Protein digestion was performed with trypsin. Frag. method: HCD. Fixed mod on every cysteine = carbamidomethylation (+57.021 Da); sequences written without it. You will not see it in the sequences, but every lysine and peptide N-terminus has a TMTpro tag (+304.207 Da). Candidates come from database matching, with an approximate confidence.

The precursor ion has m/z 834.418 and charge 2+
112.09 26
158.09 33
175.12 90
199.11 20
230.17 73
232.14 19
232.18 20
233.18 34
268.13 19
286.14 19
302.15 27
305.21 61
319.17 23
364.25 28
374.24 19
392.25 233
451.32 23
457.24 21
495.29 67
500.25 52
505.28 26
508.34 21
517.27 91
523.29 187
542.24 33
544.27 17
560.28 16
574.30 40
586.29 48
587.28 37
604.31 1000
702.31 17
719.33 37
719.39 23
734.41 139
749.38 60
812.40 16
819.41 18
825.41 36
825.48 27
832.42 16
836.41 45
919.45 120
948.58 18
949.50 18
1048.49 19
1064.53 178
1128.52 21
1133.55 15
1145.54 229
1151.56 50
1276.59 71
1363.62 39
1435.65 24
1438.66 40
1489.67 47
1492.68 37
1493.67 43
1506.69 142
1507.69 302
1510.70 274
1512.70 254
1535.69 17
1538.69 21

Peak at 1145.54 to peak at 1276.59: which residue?
The residue mass of methionine (M) is 131.04, which matches the gap of 131.05.

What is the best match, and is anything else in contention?
SMPESLDSPTSGR, 0.99

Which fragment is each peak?
y6	604.31
b1	392.25
y11	1145.54
b2	523.29
b7	1064.53
y9	919.45
y5	517.27
y1	175.12
y12	1276.59
a2	495.29
intact tag	305.21
b4	749.38
y5-NH3	500.25
b8	1151.56
y6-H2O	586.29
b5	836.41
y7	719.33
y6-NH3	587.28
prec-H2O^2	825.41
y1-NH3	158.09
internal PESLD	542.24
a1	364.25
y3-NH3	302.15
imm. R-NH3	112.09
b2-H2O	505.28
y3	319.17
y11-NH3	1128.52
internal PT	199.11
y2	232.14
y10	1048.49
internal SPT	286.14
internal SPT-H2O	268.13
b6	949.50
y7-NH3	702.31
y8	832.42
b8-H2O	1133.55

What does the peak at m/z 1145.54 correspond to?
That peak, m/z 1145.54, is y11: the last 11 residues (PESLDSPTSGR), charge 1+.

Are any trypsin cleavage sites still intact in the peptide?
Missed sites: 0.